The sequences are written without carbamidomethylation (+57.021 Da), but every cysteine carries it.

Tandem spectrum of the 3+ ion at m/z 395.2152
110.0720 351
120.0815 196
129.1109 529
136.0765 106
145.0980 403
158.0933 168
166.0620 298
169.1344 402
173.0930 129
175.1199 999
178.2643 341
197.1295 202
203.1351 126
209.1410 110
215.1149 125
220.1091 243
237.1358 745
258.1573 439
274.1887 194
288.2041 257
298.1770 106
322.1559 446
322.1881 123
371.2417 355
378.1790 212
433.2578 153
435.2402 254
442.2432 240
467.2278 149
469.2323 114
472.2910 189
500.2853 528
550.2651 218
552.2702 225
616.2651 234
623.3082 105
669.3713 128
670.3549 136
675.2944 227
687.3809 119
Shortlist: {"VHPVTNTIM(ox)R": "almost certain, 98%"}
Formula: C50H86N16O15S; Monoisotopic mass: 1182.6179 Da; Mass error: +4.9 ppm; Matched intensity: 42%; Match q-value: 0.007; From protein: Protein FixA (RHE_PD00224, Q8KIN8); Residues whose order the peaks leave open: V1-H2, P3-V4, T5-T7
Identified fragments: immonium H 110.0720 | y(1)-NH3 158.0933 | y(1) 175.1199 | a(2) 209.1410 | b(2) 237.1358 | y(2)-CH4SO 258.1573 | internal-PVT 298.1770 | y(2) 322.1559 | y(3)-CH4SO 371.2417 | b(4) 433.2578 | y(3) 435.2402 | y(4)-CH4SO 472.2910 | y(6)-CH4SO 687.3809

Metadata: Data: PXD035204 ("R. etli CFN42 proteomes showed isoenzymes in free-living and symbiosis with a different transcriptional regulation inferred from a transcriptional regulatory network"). The sample under study is from Rhizobium etli CFN 42. Proteins were subjected to digestion with trypsin. Note that the data were acquired on LTQ with HCD fragmentation.